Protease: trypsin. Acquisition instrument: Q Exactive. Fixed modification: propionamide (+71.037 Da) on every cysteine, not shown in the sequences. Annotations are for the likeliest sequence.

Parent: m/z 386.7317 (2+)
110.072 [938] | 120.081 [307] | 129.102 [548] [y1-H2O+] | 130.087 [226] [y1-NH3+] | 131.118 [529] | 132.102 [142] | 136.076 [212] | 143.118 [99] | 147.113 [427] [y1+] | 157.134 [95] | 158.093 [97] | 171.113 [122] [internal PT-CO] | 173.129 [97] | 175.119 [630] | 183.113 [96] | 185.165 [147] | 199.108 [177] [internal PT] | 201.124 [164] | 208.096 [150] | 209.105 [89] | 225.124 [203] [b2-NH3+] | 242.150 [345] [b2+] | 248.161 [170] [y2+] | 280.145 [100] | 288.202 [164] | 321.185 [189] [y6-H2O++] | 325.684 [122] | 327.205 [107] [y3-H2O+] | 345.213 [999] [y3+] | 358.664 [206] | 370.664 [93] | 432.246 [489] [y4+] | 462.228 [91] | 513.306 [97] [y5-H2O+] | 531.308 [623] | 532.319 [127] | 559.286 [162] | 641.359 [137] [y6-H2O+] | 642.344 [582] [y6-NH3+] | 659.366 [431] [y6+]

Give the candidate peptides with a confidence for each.
IQVSPTK
Confidence: very high

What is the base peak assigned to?
The signal at m/z 345.213 is annotated y3+: the last 3 residues (PTK), charge 1+.